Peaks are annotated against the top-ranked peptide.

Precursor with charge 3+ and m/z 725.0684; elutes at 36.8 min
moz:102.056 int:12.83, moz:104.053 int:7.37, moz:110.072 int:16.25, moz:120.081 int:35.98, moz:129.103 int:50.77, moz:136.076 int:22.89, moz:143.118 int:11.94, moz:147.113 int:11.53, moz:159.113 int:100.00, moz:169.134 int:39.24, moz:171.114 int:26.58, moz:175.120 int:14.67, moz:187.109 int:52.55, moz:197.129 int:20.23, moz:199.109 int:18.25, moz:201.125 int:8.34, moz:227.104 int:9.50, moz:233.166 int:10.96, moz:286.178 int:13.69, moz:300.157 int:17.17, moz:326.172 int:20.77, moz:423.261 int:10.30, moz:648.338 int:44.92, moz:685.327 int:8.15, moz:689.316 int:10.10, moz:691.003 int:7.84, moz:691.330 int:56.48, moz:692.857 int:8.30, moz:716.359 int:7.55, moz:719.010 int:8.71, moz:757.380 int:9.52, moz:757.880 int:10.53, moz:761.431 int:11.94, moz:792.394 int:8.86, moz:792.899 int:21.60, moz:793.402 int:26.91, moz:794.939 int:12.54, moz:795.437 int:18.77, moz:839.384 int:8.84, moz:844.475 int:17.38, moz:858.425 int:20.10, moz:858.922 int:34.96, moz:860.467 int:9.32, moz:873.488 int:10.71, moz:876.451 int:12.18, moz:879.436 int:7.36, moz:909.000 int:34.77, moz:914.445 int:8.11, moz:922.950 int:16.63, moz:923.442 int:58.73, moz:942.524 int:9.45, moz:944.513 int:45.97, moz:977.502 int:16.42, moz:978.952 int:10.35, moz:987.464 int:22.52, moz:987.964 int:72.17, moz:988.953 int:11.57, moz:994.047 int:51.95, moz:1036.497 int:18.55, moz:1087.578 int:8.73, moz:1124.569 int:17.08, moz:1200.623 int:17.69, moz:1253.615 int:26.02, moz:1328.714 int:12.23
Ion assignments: 147.113 (y1) | 423.261 (y3) | 1200.623 (y9) | 1328.714 (y10) | 794.939 (y12^2) | 844.475 (y13^2) | 909.000 (y14^2) | 944.513 (y15^2) | 994.047 (y16^2) | 187.109 (b2) | 286.178 (b3) | 129.103 (y1-H2O) | 159.113 (a2) | 300.157 (int(VAE)) | 102.056 (imm(E)) | 120.081 (imm(F)) | 136.076 (imm(Y)) | 795.437 (y12^2+i)
Proposed peptide: SVVAEVFLKEEYVEKYLK
Chance of being right: 0.99
PTMs: none
Elemental formula: C103H161N21O30
Explained intensity: 39%
Cleavages seen: 9 of 17
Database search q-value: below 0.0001
From protein: 3-hydroxy-3-methylglutaryl coenzyme A reductase (hmgA, Q6M131)
Position in protein: 252-269
Measured neutral mass: 2172.183 Da

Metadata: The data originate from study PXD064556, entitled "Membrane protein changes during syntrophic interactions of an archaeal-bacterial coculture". The study covers Nitratidesulfovibrio vulgaris str. Hildenborough and Methanococcus maripaludis S2. Experimental condition: material: whole cells; medium: CCMA medium, anaerobic, 37 °C; time: stationary phase. The digesting enzyme was trypsin. Acquisition details: instrument Orbitrap Exploris 480, fragmentation HCD.